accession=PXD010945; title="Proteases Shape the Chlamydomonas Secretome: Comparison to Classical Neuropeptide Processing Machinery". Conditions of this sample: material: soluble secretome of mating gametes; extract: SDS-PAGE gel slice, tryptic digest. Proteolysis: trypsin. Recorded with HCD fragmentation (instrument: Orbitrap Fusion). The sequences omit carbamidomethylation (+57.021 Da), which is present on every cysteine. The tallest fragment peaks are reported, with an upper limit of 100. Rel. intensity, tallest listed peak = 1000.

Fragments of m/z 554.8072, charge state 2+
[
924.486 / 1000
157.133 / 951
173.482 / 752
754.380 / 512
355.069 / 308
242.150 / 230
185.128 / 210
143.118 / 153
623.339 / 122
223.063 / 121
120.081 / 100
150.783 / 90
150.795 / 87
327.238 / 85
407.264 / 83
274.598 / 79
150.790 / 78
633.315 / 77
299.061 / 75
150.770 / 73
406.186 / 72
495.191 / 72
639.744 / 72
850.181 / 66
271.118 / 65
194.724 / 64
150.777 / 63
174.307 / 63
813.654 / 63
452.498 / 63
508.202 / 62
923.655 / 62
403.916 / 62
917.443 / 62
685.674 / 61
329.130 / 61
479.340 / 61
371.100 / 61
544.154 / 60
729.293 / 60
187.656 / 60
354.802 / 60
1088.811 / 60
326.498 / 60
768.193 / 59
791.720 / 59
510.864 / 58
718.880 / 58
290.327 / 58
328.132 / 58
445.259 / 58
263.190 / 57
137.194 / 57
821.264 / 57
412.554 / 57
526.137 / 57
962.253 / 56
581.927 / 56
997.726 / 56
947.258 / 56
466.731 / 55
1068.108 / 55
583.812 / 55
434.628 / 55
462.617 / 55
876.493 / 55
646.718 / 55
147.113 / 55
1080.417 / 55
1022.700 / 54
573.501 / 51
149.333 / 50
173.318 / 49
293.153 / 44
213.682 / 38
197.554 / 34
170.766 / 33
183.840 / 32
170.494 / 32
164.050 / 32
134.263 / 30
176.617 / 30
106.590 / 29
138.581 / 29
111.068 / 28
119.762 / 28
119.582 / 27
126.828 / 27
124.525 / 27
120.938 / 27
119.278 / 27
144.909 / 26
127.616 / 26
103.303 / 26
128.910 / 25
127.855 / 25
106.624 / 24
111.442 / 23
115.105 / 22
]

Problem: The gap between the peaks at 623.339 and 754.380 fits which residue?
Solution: Measured gap 131.041 versus residue mass 131.040: a match to methionine (M).

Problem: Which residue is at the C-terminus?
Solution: K, lysine.

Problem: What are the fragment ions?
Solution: 924.49 (y8), 157.13 (a2), 754.38 (y6), 242.15 (b3), 185.13 (b2), 623.34 (y5), 120.08 (imm. F), 407.26 (y3), 495.19 (int. MTDF), 147.11 (y1)

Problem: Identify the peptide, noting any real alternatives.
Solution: AIGIMTDFLK
Confidence: near certain